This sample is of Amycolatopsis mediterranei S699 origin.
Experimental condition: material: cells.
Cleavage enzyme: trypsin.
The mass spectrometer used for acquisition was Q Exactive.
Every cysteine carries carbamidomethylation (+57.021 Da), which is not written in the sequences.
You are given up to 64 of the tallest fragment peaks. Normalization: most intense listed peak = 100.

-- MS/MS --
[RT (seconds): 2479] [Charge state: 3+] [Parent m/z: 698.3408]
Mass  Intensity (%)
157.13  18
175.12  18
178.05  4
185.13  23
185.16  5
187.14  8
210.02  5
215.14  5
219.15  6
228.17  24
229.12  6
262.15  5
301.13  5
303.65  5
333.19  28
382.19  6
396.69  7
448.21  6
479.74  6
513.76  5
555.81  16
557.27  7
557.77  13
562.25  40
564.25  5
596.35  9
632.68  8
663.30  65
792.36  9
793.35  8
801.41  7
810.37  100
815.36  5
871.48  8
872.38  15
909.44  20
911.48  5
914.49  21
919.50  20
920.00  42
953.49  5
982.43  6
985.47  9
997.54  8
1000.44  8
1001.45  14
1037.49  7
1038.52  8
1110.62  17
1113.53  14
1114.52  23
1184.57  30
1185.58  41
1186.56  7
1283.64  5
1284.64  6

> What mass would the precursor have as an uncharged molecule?
Taking the proton mass 1.00728 off the m/z and then multiplying by 3 gives 2092.001 Da.

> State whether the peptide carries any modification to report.
No, there is none to report.

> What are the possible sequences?
IANDTHYGLAGAVFTNDASR
Est. probability: 0.99

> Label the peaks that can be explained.
y7 = 810.37, y6 = 663.30, b12 isotope = 1185.58, y5 = 562.25, b12 = 1184.57, y3 = 333.19, b2 = 185.13, y8 = 909.44, a2 = 157.13, y1 = 175.12, b8 = 872.38, b11 = 1113.53, y7-H2O = 792.36, b9 = 985.47, y7-NH3 = 793.35, y10 = 1037.49, y7-H2O 2+ = 396.69, b11 2+ = 557.27, y4 = 448.21, b7 = 815.36, int HY = 301.13, y2 = 262.15, b13 = 1283.64

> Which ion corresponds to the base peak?
m/z: 810.37 | Ion: y7 | Description: the last 7 residues (FTNDASR), charge 1+